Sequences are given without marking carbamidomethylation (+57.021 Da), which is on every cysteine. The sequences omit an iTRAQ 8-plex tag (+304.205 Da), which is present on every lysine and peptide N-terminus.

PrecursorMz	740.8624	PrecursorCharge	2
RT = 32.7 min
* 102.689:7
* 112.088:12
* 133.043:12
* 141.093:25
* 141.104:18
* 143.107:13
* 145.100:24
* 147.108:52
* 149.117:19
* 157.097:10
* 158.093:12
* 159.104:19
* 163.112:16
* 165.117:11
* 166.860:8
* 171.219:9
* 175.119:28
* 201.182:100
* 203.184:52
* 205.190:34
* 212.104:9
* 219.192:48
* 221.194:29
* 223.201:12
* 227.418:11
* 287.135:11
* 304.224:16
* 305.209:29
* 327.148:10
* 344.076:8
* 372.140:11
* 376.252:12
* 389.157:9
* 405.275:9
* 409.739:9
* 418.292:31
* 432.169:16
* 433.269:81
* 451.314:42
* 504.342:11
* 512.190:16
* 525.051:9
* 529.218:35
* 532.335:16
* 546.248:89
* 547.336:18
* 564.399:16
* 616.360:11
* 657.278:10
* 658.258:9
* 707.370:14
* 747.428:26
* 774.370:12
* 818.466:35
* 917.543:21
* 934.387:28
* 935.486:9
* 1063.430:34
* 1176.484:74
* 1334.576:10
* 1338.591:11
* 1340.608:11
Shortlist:
1. LECVEPNCR | 99%
PTMs: only the fixed ones
Formula: C53[13C]7H101N18[15N]O20S2
Mass error: -1.0 ppm
Bonds covered: 5 of 8
Order not shown by the fragments: V4-E5, P6-C8
Matched peaks: 546.248 -> y(4), 529.218 -> y(4)-NH3, 1063.430 -> y(8), 418.292 -> b(1), 175.119 -> y(1), 934.387 -> y(7), 547.336 -> b(2), 432.169 -> y(3)-NH3, 707.370 -> b(3), 774.370 -> y(6), 133.043 -> immonium C(cam), 112.088 -> immonium R-NH3, 158.093 -> y(1)-NH3, 657.278 -> y(5)-H2O, 935.486 -> b(5), 658.258 -> y(5)-NH3

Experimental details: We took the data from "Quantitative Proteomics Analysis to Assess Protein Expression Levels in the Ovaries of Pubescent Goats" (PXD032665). The sample originates from Capra hircus. The sample: strain: Anhui white goat; material: ovary; itraq mix: prepubertal and pubertal ovaries. Cleavage enzyme: trypsin. Mass spectrometer: Q Exactive HF.